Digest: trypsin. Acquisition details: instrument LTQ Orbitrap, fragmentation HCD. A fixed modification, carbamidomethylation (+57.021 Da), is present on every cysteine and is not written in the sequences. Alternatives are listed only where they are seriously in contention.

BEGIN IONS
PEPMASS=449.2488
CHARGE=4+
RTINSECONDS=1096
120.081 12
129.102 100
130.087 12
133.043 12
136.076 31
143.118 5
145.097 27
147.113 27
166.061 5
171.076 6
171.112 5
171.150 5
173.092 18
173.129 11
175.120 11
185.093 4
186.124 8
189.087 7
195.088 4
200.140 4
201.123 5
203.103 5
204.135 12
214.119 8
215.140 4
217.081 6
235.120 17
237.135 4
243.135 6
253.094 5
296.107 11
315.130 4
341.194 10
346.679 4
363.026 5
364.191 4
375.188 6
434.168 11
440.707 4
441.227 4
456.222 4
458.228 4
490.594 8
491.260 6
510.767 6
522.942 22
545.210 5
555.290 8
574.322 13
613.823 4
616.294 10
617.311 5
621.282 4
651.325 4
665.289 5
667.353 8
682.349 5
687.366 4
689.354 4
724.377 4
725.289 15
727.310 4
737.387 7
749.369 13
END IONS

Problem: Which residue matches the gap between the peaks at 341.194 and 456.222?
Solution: It works out to 115.028, which fits aspartate (D) (residue mass 115.027).

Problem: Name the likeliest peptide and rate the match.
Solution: VKPHVNVGTIGHVDHGK
ID confidence: very high, 99%

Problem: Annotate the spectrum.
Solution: 129.10 [y1-H2O], 130.09 [y1-NH3], 147.11 [y1], 186.12 [y2-H2O], 204.14 [y2], 341.19 [y3], 346.68 [y6 2+], 375.19 [y7 2+], 456.22 [y4], 490.59 [y14 3+], 510.77 [y10 2+], 522.94 [y15 3+], 555.29 [y5], 749.37 [y7]

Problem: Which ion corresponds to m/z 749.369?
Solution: At m/z 749.369: y7, corresponding to the last 7 residues (GHVDHGK), charge 1+.

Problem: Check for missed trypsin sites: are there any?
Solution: Missed sites: 0.

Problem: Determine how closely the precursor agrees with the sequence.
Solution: The calculated m/z comes out at 449.2497, for an error of -2.0 ppm.